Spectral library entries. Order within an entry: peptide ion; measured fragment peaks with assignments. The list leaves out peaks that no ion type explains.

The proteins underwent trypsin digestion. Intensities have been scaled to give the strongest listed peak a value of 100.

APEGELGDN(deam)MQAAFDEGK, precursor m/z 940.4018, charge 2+
120.081  9 (immonium F);
129.102  100 (y1-H2O);
141.102  12 (a2);
169.100  13 (b2);
204.131  19 (y2);
284.124  6 (int. PEG);
315.166  7 (y3-H2O);
333.175  9 (y3);
413.168  11 (int. PEGE);
448.204  10 (y4);
456.209  6 (a5);
484.206  12 (b5);
595.272  17 (y5);
666.310  19 (y6);
737.344  17 (y7);
865.406  10 (y8);
996.452  12 (y9);
1111.478  10 (y10);
1283.524  32 (y12);
1396.615  16 (y13);
1582.663  9 (y15)
Assignment confidence: 0.99

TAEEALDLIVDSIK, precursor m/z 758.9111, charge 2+
155.081  6 (b2-H2O);
173.095  81 (b2);
284.129  18 (b3-H2O);
300.157  8 (int. ALD);
302.132  38 (b3);
330.129  24 (int. AEE);
347.228  16 (y3);
401.167  6 (int. AEEA);
431.177  16 (b4);
462.256  27 (y4);
484.201  12 (b5-H2O);
502.213  15 (b5);
561.327  39 (y5);
674.408  37 (y6);
730.333  8 (b7);
787.494  37 (y7);
902.520  100 (y8);
1015.606  83 (y9);
1086.640  82 (y10);
1197.675  9 (y11-H2O);
1215.687  45 (y11);
1326.711  7 (y12-H2O);
1344.723  27 (y12)
Assignment confidence: 0.99

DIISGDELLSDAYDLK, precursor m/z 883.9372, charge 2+
129.101  100 (y1-H2O);
136.076  60 (immonium Y);
147.112  47 (y1);
201.124  93 (a2);
229.121  79 (b2);
342.203  22 (b3);
609.322  23 (y5);
724.347  20 (y6);
811.388  63 (y7);
875.415  16 (precursor-NH3++);
924.470  39 (y8);
1037.532  25 (y9);
1338.628  30 (y12);
1425.672  53 (y13)
Assignment confidence: 0.95

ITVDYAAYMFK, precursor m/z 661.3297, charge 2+
120.081  100 (immonium F);
129.101  62 (y1-H2O);
130.084  24 (y1-NH3);
136.076  30 (immonium Y);
147.113  31 (y1);
187.141  92 (a2);
197.129  38 (b2-H2O);
201.124  16 (int. TV);
235.109  9 (int. YA);
294.182  24 (y2);
306.146  12 (int. YAA);
350.134  15 (int. DYA);
421.175  20 (int. DYAA);
425.218  28 (y3);
588.285  31 (y4);
659.325  31 (y5);
730.357  40 (y6);
893.420  47 (y7);
1008.448  82 (y8);
1107.517  58 (y9);
1208.569  30 (y10)
Assignment confidence: 0.99